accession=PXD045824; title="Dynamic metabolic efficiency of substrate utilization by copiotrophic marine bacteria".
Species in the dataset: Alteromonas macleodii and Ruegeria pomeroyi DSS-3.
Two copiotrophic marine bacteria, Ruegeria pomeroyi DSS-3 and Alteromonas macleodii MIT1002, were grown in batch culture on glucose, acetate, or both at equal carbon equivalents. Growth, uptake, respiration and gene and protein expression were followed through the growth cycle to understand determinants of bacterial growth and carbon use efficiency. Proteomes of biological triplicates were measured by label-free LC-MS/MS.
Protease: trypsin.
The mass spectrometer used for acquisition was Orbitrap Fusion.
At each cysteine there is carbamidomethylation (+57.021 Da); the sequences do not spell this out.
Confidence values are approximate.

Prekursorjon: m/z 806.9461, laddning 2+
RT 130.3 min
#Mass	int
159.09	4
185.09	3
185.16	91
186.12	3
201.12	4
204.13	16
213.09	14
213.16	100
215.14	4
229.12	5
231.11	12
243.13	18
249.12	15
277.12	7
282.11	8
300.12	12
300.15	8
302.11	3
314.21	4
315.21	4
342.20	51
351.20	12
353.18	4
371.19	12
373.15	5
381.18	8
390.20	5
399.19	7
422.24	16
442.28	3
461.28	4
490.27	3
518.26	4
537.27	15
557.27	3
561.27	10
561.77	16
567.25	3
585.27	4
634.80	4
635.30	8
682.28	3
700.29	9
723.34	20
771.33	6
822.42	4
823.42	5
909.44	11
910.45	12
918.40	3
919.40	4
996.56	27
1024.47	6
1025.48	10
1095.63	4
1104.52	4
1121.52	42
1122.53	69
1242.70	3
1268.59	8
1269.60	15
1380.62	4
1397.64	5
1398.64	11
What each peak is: 201.12 [a2], 229.12 [b2], 300.15 [b3], 353.18 [b4-H2O], 371.19 [b4], 442.28 [y4], 490.27 [y10-NH3^2], 518.26 [b5], 996.56 [y10], 1095.63 [y11], 1242.70 [y12]
Best hit: DIAAFVPVAGMVPGLR
Probability correct: 90%
Mods: none | Molecular formula: C74H121N19O19S | Calculated mass: 1611.8807 Da | Intensity explained: 9% | Bonds covered: 6 of 15 | From protein: Sarcosine oxidase, alpha subunit family (SPO1746, Q5LSM1) | Location: 422-437 | Neutral mass: 1611.878 Da
Likely interfering peptide: VLEFPDSVWDAFGK [z=2] - 204.13 [y2], 213.16 [b2], 342.20 [b3], 351.20 [y3], 422.24 [y4], 537.27 [y5], 723.34 [y6], 822.42 [y7], 909.44 [y8], 1024.47 [y9], 1121.52 [y10], 1268.59 [y11], 1397.64 [y12]